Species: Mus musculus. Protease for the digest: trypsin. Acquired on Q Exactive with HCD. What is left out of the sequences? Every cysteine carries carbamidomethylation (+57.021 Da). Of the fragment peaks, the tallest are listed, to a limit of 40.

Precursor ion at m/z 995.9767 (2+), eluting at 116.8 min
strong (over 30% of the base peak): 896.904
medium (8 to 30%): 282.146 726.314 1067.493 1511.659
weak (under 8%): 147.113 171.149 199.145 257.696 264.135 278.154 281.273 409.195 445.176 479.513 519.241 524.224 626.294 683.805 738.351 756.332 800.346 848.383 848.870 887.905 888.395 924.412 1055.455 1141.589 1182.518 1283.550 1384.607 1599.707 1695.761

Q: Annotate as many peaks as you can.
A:
ion	m/z
y(16)^2	896.904
y(9)	1067.493
y(13)	1511.659
PPS internal	282.146
y(2)	278.154
y(3)	409.195
y(15)	1695.761
y(11)	1283.550
y(13)^2	756.332
y(1)	147.113
PMTD internal	445.176
y(10)	1182.518
y(4)	524.224
y(15)^2	848.383
y(6)	738.351
y(16)-NH3^2	888.395
y(16)-H2O^2	887.905
a(2)	171.149
PPS-H2O internal	264.135
b(2)	199.145

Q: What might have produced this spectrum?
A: {"VVPPSPMTDPTMLTDMMK": 0.99}

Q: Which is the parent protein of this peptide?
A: ER membrane protein complex subunit 3 (Emc3, Q99KI3), residues 95 to 112.